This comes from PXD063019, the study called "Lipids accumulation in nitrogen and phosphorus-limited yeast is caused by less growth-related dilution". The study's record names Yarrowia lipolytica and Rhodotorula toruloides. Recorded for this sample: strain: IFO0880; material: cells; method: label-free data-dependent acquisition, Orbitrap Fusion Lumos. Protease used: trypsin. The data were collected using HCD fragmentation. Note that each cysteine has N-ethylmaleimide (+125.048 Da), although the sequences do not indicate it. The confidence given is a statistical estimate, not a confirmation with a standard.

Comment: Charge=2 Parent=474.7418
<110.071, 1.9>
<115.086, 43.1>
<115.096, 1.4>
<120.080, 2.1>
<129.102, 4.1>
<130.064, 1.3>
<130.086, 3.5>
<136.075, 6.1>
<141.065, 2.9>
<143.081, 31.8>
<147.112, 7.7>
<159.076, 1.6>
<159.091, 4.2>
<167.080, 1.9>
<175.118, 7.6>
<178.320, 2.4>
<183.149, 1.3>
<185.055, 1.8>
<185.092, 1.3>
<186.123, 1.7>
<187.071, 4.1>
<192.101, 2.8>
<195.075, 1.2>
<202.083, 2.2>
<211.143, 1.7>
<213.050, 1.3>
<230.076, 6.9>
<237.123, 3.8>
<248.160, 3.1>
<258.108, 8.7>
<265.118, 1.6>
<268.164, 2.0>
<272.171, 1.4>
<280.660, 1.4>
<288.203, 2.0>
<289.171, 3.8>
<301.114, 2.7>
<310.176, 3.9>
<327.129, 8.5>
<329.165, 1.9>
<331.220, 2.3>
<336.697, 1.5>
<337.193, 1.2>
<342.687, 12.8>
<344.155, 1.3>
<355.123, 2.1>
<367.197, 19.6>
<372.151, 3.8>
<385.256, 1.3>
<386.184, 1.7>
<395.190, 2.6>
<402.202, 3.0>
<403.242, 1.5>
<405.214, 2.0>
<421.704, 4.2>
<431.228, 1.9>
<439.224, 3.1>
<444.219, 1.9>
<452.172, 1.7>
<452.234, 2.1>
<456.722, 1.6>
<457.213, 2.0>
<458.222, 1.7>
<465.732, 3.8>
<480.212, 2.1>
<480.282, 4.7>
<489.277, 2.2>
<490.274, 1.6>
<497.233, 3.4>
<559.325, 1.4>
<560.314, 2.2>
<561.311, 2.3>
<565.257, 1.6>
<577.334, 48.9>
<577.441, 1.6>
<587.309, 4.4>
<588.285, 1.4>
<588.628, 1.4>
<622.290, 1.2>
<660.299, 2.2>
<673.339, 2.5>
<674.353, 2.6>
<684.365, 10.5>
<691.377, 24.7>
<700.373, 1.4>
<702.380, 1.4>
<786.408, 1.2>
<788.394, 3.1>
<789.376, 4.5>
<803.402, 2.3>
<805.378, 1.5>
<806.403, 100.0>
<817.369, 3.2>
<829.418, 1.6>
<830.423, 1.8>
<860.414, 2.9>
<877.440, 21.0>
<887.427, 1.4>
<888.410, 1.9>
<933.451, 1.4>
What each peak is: 147.112 y1 +K, 310.176 y2 +Y, 367.197 y3 +G, 480.282 y4 +L, 577.334 y5 +P, 289.171 y5 2+, 691.377 y6 +N, 806.403 y7 +D, 877.440 y8 +A, 439.224 y8 2+, 143.081 b2 +AA, 258.108 b3 +D, 372.151 b4 +N, 129.102 y1-H2O, 130.086 y1-NH3, 280.660 y5-NH3 2+, 674.353 y6-NH3, 788.394 y7-H2O, 789.376 y7-NH3, 395.190 y7-NH3 2+, 860.414 y8-NH3, 355.123 b4-NH3, 565.257 b6-NH3, 115.086 a2, 344.155 a4, 159.076 internal-AD-CO, 183.149 internal-PL-CO, 187.071 internal-AD, 202.083 internal-DN-CO, 211.143 internal-PL, 230.076 internal-DN, 268.164 internal-PLG, 301.114 internal-ADN, 327.129 internal-DNP, 431.228 internal-PLGY, 136.075 imm. Y
Peptide: AADNPLGYK
Chance of being right: 0.99
Modified residues: none
Elemental formula: C42H65N11O14
Theoretical neutral mass: 947.4712 Da
Bond coverage: 8 of 8
Residues the ladder does not order: none